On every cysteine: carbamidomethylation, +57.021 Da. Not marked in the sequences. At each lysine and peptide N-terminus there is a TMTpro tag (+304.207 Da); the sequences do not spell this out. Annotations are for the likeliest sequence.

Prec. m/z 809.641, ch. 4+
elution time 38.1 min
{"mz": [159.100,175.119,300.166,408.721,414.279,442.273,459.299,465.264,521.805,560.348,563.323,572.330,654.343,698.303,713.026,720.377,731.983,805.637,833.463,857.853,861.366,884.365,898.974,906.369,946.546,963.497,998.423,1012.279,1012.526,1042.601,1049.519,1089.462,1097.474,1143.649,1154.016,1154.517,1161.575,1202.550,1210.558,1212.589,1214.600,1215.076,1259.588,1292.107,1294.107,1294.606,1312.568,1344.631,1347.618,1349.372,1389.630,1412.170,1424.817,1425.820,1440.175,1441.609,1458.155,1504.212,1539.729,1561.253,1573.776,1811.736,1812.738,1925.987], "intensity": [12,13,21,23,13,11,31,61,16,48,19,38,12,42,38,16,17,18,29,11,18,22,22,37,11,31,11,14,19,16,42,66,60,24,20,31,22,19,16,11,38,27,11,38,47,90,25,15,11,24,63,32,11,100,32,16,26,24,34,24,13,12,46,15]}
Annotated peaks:
- z(1), 159.100
- y(1), 175.119
- y(6)^2, 300.166
- b(4)^2, 408.721
- a(1), 414.279
- b(1), 442.273
- c(1), 459.299
- b(5)^2, 465.264
- b(6)^2, 521.805
- c(2), 560.348
- b(7)-H2O^2, 563.323
- b(7)^2, 572.330
- z(7), 654.343
- y(20)^3, 698.303
- c(3), 720.377
- y(21)^3, 731.983
- c(4), 833.463
- c(13)^2, 898.974
- z(17)^2, 906.369
- c(5), 946.546
- c(14)^2, 963.497
- y(19)^2, 998.423
- b(6), 1042.601
- c(16)^2, 1049.519
- z(21)^2, 1089.462
- y(21)^2, 1097.474
- b(7), 1143.649
- y(22)^2, 1154.016
- y(22)^2 13C, 1154.517
- c(18)^2, 1161.575
- z(23)^2, 1202.550
- y(23)^2, 1210.558
- c(20)^2, 1292.107
- z(13)+H, 1312.568
- z(26)^2, 1389.630
- c(10)-H, 1424.817
- c(10), 1425.820
- c(24)^2, 1440.175
- z(14)+H, 1441.609
- c(25)^2, 1504.212
- c(26)^2, 1539.729
- z(17), 1811.736
- z(17)+H, 1812.738
- c(14), 1925.987
Peptide call: HTCILITPPANPCEDGSHTCAPAGQAR
Probability correct: 99%
Not ruled out: nothing close
PTMs: only the fixed ones
Backbone bonds with an ion: 18 of 26
Taxon: Homo sapiens
Residues whose order the peaks leave open: P9-A10, N11-C13, D15-G16, S17-H18, T19-C20, P22-G24

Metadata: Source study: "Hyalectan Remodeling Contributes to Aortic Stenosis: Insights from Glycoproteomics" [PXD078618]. Sampled organism(s): Homo sapiens. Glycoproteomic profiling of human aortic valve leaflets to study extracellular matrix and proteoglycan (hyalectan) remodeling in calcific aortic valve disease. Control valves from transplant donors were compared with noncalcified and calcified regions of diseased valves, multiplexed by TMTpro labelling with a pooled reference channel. Conditions of this sample: material: aortic valve leaflet; extract: guanidine HCl extract, glycopeptide enriched (HILIC-Z); multiplexed groups: control valve, noncalcified and calcified regions of diseased valve, pooled reference. The protein sample was treated with trypsin for digestion. Fragment spectra were generated by EThcD and measured on Orbitrap Ascend.